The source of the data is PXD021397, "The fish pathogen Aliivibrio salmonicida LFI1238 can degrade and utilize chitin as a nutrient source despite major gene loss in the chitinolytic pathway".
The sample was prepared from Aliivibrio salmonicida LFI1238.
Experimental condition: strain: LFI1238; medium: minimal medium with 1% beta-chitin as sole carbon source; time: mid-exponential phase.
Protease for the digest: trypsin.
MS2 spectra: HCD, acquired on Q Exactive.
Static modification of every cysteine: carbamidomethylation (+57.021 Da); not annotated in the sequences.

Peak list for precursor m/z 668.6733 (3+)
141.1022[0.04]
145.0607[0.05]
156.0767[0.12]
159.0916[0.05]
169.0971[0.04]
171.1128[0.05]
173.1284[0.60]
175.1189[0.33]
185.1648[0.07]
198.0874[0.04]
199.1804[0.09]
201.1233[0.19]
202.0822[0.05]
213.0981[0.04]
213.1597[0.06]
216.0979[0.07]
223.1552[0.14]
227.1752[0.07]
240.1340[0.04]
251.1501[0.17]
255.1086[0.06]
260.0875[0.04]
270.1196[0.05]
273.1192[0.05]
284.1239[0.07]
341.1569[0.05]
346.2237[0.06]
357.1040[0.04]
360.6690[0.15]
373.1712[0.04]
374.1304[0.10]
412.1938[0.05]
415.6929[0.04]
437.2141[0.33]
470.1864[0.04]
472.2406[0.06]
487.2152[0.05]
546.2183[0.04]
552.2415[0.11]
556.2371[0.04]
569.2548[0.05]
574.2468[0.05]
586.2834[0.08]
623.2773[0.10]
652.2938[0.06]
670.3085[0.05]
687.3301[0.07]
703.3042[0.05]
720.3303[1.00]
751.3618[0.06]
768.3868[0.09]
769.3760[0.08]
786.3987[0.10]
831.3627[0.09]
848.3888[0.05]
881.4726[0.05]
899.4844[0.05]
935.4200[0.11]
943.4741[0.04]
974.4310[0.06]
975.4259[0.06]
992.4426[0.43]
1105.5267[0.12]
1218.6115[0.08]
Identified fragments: 141.1022 int. PA-CO; 145.0607 int. SG; 169.0971 int. PA; 171.1128 int. LG; 173.1284 a2; 175.1189 y1; 185.1648 int. LV-CO; 198.0874 int. SQ-H2O; 199.1804 int. LL-CO; 201.1233 b2; 202.0822 int. NS; 213.1597 int. LV; 216.0979 int. SQ; 227.1752 int. LL; 260.0875 int. SGD; 273.1192 y2-NH3; 284.1239 int. PAD; 360.6690 y6++; 373.1712 int. SGDL; 374.1304 int. NSGD; 415.6929 y7-H2O++; 437.2141 y3; 546.2183 int. PADFD; 552.2415 y4; 556.2371 b6-H2O; 574.2468 b6; 623.2773 y5; 670.3085 b7-NH3; 687.3301 b7; 703.3042 y6-NH3; 720.3303 y6; 768.3868 b8-H2O; 769.3760 b8-NH3; 786.3987 b8; 831.3627 y7-NH3; 848.3888 y7; 881.4726 b9-H2O; 899.4844 b9; 935.4200 y8; 943.4741 y18-NH3++; 974.4310 y9-H2O; 975.4259 y9-H2O M+1; 992.4426 y9; 1105.5267 y10; 1218.6115 y11
Candidate peptides:
- TVNSGDLVLLGSQPADFDR, firm
Intensity explained: 81%
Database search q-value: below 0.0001
Source protein: Autoinducer 2-binding periplasmic protein LuxP (rbsB, B6EKG9)
Protein positions: 171-189
Species: Aliivibrio salmonicida
Observed mass: 2002.998 Da